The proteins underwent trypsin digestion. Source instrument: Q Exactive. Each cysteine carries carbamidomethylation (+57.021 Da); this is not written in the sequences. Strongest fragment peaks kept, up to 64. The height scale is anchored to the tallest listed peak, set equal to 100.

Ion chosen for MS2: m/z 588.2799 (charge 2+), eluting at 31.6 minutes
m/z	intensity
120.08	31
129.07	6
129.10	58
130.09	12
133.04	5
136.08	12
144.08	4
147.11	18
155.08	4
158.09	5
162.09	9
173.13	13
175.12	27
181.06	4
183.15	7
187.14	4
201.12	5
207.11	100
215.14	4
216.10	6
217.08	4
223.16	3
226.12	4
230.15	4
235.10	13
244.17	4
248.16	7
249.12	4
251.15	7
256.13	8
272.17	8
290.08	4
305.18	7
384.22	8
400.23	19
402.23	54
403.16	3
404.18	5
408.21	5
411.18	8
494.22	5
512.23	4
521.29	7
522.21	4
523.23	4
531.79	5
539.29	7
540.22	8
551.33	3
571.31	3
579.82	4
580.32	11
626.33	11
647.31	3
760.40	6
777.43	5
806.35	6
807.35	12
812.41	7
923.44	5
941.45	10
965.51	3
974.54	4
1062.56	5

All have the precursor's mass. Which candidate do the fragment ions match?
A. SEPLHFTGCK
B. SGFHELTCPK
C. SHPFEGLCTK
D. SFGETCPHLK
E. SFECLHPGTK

Answer: E
Ion matches (b and y): 3 for A, 2 for B, 3 for C, 4 for D and 8 for E.

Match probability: 0.99
Fragment annotation: 207.11 a2 | 129.10 y1-H2O | 402.23 y4 | 120.08 F immonium | 147.11 y1 | 235.10 b2 | 130.09 y1-NH3 | 941.45 y8 | 411.18 int CLH | 256.13 int PGT | 540.22 int ECLH | 384.22 y4-H2O | 812.41 y7 | 305.18 y3 | 521.29 y5-H2O | 248.16 y2 | 251.15 int LH | 539.29 y5 | 923.44 y8-H2O | 133.04 C(cam) immonium | 155.08 int PG | 230.15 y2-H2O | 290.08 int EC | 223.16 int LH-CO | 403.16 int ECL